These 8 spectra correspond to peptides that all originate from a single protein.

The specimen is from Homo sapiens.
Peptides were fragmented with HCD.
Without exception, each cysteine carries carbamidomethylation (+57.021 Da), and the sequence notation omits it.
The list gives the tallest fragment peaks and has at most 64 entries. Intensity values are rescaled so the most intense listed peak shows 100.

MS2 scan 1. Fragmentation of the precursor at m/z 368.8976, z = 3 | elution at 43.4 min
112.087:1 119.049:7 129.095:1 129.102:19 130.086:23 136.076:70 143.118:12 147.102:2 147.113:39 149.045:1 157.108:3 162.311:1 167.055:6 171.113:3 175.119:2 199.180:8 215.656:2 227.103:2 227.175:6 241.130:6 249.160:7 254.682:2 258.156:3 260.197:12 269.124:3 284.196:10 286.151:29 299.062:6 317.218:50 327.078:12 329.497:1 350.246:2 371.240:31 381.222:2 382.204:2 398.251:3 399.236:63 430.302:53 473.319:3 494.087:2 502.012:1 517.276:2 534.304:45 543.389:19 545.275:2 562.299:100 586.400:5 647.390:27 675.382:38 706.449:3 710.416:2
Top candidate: RELYLLGIK
Assignment confidence: secure, 99%
Assigned peaks: 147.11 [y1]; 260.20 [y2]; 317.22 [y3]; 430.30 [y4]; 215.66 [y4++]; 543.39 [y5]; 706.45 [y6]; 286.15 [b2]; 399.24 [b3]; 562.30 [b4]; 675.38 [b5]; 129.10 [y1-H2O]; 130.09 [y1-NH3]; 269.12 [b2-NH3]; 381.22 [b3-H2O]; 545.28 [b4-NH3]; 258.16 [a2]; 371.24 [a3]; 534.30 [a4]; 647.39 [a5]; 143.12 [internal-LG-CO]; 171.11 [internal-LG]; 199.18 [internal-LL-CO]; 227.18 [internal-LL]; 284.20 [internal-LLG]; 112.09 [imm R-NH3]; 136.08 [imm Y]

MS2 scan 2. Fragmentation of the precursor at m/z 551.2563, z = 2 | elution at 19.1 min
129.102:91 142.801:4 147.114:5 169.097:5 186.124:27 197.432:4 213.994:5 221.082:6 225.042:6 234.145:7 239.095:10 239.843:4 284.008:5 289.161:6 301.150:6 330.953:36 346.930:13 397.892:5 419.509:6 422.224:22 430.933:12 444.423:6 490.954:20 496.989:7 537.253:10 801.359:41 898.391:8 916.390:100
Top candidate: GKDTYDSTSK
Assignment confidence: secure, 99%
Assigned peaks: 147.11 [y1]; 234.15 [y2]; 422.22 [y4]; 537.25 [y5]; 801.36 [y7]; 916.39 [y8]; 186.12 [b2]; 301.15 [b3]; 129.10 [y1-H2O]; 169.10 [b2-NH3]

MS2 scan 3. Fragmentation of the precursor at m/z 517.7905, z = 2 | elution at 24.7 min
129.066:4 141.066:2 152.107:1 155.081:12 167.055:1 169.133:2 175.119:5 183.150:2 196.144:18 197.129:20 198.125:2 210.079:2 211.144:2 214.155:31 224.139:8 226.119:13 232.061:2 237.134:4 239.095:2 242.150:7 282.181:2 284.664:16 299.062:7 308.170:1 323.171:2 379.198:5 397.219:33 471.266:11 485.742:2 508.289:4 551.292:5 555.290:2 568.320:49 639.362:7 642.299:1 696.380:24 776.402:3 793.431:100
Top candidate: QLPGAPPAQR
Assignment confidence: secure, 99%
Assigned peaks: 175.12 [y1]; 471.27 [y4]; 568.32 [y5]; 284.66 [y5++]; 639.36 [y6]; 696.38 [y7]; 793.43 [y8]; 397.22 [y8++]; 242.15 [b2]; 551.29 [y5-NH3]; 776.40 [y8-NH3]; 224.14 [b2-H2O]; 379.20 [b4-NH3]; 214.16 [a2]; 129.07 [internal-GA]; 155.08 [internal-PG]; 183.15 [internal-LP-CO]; 211.14 [internal-LP]; 226.12 [internal-PGA]; 323.17 [internal-PGAP]

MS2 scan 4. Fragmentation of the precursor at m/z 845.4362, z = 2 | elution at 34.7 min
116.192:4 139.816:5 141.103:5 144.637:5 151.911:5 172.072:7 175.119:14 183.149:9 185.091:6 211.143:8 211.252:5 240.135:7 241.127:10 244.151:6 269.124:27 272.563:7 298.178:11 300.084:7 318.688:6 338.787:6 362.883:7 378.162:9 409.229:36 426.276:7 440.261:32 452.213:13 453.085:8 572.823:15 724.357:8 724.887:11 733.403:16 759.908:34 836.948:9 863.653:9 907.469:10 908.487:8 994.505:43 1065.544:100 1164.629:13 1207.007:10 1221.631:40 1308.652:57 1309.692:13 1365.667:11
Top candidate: GNPLSGVASSSPNLPHR
Assignment confidence: secure, 99%
Assigned peaks: 175.12 [y1]; 409.23 [y3]; 733.40 [y6]; 907.47 [y8]; 994.51 [y9]; 1065.54 [y10]; 1221.63 [y12]; 1308.65 [y13]; 759.91 [y15++]; 172.07 [b2]; 269.12 [b3]; 452.21 [b5-NH3]; 241.13 [a3]; 183.15 [internal-PL-CO]; 185.09 [internal-SP]; 211.14 [internal-PL]; 298.18 [internal-PLS]

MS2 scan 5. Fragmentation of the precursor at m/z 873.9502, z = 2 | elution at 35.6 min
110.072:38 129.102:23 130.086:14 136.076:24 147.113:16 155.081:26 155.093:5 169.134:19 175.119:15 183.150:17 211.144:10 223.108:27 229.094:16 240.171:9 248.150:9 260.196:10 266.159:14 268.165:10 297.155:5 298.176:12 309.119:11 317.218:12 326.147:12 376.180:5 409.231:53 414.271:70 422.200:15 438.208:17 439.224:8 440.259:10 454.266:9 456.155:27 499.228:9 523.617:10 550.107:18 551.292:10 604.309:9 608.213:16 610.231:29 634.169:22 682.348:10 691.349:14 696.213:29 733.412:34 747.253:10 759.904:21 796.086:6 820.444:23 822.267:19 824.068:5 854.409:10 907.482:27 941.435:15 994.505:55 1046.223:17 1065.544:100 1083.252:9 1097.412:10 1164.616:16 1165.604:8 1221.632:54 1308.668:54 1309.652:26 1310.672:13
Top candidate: GGNPLSGVASSSPNLPHR
Assignment confidence: secure, 99%
Assigned peaks: 175.12 [y1]; 409.23 [y3]; 733.41 [y6]; 820.44 [y7]; 907.48 [y8]; 994.51 [y9]; 1065.54 [y10]; 1164.62 [y11]; 1221.63 [y12]; 1308.67 [y13]; 759.90 [y15++]; 229.09 [b3]; 326.15 [b4]; 682.35 [b8]; 309.12 [b4-NH3]; 422.20 [b5-NH3]; 183.15 [internal-PL-CO]; 211.14 [internal-PL]; 298.18 [internal-PLS]; 454.27 [internal-PLSGV]; 110.07 [imm H]

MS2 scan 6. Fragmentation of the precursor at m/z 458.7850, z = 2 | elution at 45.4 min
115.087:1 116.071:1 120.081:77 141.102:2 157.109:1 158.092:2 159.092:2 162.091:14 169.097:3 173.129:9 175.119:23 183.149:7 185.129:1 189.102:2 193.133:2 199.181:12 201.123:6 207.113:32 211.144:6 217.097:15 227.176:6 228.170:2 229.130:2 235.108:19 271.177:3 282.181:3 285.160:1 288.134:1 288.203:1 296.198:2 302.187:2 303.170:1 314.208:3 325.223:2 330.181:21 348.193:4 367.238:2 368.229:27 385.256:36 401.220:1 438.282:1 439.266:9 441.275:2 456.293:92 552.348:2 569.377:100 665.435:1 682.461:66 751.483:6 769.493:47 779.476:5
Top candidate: FSLLAPIR
Assignment confidence: secure, 99%
Assigned peaks: 175.12 [y1]; 288.20 [y2]; 385.26 [y3]; 456.29 [y4]; 569.38 [y5]; 682.46 [y6]; 769.49 [y7]; 235.11 [b2]; 348.19 [b3]; 157.11 [y1-H2O]; 158.09 [y1-NH3]; 271.18 [y2-NH3]; 368.23 [y3-NH3]; 438.28 [y4-H2O]; 439.27 [y4-NH3]; 552.35 [y5-NH3]; 665.44 [y6-NH3]; 751.48 [y7-H2O]; 217.10 [b2-H2O]; 330.18 [b3-H2O]; 207.11 [a2]; 141.10 [internal-AP-CO]; 169.10 [internal-AP]; 173.13 [internal-SL-CO]; 183.15 [internal-PI-CO]; 185.13 [internal-LA]; 199.18 [internal-LL-CO]; 201.12 [internal-SL]; 211.14 [internal-PI]; 227.18 [internal-LL]; 282.18 [internal-LAP]; 296.20 [internal-SLL-H2O]; 314.21 [internal-SLL]; 120.08 [imm F]

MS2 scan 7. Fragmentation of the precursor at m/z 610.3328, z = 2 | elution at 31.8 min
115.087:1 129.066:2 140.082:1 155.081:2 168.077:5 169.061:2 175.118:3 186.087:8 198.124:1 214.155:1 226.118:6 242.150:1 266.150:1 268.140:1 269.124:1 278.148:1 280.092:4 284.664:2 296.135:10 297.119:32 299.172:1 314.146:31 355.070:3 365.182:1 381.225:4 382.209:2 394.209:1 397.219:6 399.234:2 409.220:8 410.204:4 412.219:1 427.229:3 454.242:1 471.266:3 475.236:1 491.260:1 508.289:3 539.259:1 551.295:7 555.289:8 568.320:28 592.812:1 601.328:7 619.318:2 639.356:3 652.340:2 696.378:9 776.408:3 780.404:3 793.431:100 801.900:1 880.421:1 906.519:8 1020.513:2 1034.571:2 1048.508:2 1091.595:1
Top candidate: QGQLPGAPPAQR
Assignment confidence: secure, 99%
Assigned peaks: 175.12 [y1]; 471.27 [y4]; 568.32 [y5]; 639.36 [y6]; 696.38 [y7]; 793.43 [y8]; 397.22 [y8++]; 906.52 [y9]; 1034.57 [y10]; 1091.60 [y11]; 186.09 [b2]; 314.15 [b3]; 427.23 [b4]; 652.34 [b7]; 454.24 [y4-NH3]; 551.30 [y5-NH3]; 776.41 [y8-NH3]; 168.08 [b2-H2O]; 169.06 [b2-NH3]; 296.14 [b3-H2O]; 297.12 [b3-NH3]; 409.22 [b4-H2O]; 410.20 [b4-NH3]; 399.23 [a4]; 601.33 [precursor-H2O++]; 129.07 [internal-GA]; 155.08 [internal-PG]; 214.16 [internal-QL-CO]; 226.12 [internal-PGA]; 242.15 [internal-QL]; 266.15 [internal-APP]; 299.17 [internal-GQL]; 394.21 [internal-PPAQ]; 491.26 [internal-PGAPPA]

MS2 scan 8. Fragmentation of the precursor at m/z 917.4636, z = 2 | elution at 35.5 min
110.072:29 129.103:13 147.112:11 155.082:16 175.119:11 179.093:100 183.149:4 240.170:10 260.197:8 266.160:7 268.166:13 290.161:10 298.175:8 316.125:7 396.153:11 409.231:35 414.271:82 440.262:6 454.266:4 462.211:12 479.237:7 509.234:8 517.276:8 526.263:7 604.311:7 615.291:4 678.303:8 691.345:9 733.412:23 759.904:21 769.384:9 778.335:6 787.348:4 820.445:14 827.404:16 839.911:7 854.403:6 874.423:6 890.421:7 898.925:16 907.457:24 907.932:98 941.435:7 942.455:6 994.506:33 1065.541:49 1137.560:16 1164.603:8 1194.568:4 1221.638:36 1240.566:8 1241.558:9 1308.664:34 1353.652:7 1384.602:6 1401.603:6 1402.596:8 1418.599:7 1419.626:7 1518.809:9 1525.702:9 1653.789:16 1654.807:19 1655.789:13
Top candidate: SGGNPLSGVASSSPNLPHR
Assignment confidence: secure, 99%
Assigned peaks: 175.12 [y1]; 409.23 [y3]; 733.41 [y6]; 820.45 [y7]; 994.51 [y9]; 1065.54 [y10]; 1164.60 [y11]; 1221.64 [y12]; 1308.66 [y13]; 1518.81 [y15]; 759.90 [y15++]; 316.13 [b4]; 526.26 [b6]; 769.38 [b9]; 396.15 [b5-NH3]; 509.23 [b6-NH3]; 298.18 [internal-PLS]; 454.27 [internal-PLSGV]; 110.07 [imm H]

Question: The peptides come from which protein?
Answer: Phosphatidylinositol polyphosphate 5-phosphatase type IV (INPP5E, Q9NRR6).

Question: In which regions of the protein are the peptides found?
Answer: QGQLPGAPPAQR (24-35), QLPGAPPAQR (26-35), SGGNPLSGVASSSPNLPHR (156-174), GGNPLSGVASSSPNLPHR (157-174), GNPLSGVASSSPNLPHR (158-174), FSLLAPIR (257-264), GKDTYDSTSK (539-548), RELYLLGIK (611-619).

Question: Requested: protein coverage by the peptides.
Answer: Together they cover 58 out of 644 residues (9%).